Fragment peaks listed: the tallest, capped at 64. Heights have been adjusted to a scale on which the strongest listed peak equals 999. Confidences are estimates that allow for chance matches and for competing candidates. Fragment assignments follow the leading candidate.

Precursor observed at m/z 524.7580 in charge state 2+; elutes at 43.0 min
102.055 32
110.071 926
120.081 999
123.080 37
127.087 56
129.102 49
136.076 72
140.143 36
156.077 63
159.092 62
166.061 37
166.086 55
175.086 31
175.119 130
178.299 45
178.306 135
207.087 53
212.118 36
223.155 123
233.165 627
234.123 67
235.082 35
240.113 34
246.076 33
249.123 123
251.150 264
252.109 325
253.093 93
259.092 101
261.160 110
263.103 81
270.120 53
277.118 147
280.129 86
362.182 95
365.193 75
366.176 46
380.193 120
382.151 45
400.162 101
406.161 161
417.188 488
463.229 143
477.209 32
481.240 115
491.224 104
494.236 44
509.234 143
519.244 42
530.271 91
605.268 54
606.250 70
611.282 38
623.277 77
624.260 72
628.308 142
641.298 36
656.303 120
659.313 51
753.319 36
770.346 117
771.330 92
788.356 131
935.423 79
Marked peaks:
y1 +F	166.086
y2 +N	280.129
y3 +H	417.188
y4 +L	530.271
y5 +E	659.313
y6 +E	788.356
y7 +F	935.423
b2 +IF	261.160
b4 +EE	519.244
y2-NH3	263.103
y3-NH3	400.162
y5-H2O	641.298
y6-H2O	770.346
y6-NH3	771.330
a2	233.165
int. LH-CO	223.155
int. FE-CO	249.123
int. LH	251.150
int. HN	252.109
int. EE	259.092
int. FE	277.118
int. ELH-H2O	362.182
int. LHN	365.193
int. ELH	380.193
int. FEE	406.161
int. ELHN	494.236
int. EELH	509.234
imm. E	102.055
imm. H	110.071
imm. F	120.081
Call: IFEELHNF
How sure: very high, 99%
Modified residues: none | Calculated mass: 1047.5025 Da | Mass error: -1.0 ppm | Bonds covered: 7 of 7 | Species: Scylla paramamosain | Neutral mass: 1047.501 Da | Termini: one end was not made by the enzyme

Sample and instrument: Organism(s): Scylla paramamosain. Proteolysis was carried out with trypsin. The mass spectrometer used was Orbitrap Fusion Lumos, with HCD as the fragmentation method.